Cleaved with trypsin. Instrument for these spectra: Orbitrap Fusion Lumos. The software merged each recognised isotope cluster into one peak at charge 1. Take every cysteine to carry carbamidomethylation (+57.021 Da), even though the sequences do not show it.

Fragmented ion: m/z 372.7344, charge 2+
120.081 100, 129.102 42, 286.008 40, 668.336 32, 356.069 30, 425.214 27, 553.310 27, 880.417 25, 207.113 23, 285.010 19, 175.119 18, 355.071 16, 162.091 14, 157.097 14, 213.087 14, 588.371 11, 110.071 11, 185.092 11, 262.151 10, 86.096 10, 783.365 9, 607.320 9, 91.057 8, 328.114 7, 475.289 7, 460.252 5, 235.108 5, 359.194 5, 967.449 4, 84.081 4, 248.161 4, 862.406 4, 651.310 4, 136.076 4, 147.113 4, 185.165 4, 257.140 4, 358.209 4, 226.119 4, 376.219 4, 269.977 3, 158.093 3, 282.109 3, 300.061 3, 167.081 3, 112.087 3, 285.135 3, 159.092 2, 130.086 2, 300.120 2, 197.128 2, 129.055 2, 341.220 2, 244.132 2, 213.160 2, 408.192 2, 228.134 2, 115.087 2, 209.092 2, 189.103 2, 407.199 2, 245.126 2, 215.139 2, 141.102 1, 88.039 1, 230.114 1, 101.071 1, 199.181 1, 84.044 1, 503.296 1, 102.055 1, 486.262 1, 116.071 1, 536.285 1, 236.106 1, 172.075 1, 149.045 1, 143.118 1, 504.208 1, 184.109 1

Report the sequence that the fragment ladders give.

Precursor at m/z 372.7344 and 2+, hence neutral mass 743.454 Da.

Beginning at water plus a proton (19.018), read the y ions from the C-terminus:
y1 147.113: +128.095 = K
y2 248.161: +101.048 = T
y3 376.219: +128.058 = Q
y4 475.289: +99.070 = V
y5 588.371: +113.082 = L/I
From the last y ion to the intact peptide (MH+): 156.09 = a gap that could be R, or G + V

Putting the steps together: [gap 156.09]LVQTK. This is not a full sequence. Mass does not tell L from I, so L stands for either.

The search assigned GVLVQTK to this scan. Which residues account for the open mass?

- GV: calculated 156.090, observed 156.09
The whole peptide comes to 743.454 Da, against 743.454 measured.

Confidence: probable
Identified fragments: 147.113 = y1, 248.161 = y2, 376.219 = y3, 475.289 = y4, 588.371 = y5, 157.097 = b2, 130.086 = y1-NH3, 358.209 = y3-H2O, 359.194 = y3-NH3, 129.102 = a2, 84.044 = imm. Q-NH3, 84.081 = imm. K-NH3, 86.096 = imm. L/I, 101.071 = imm. Q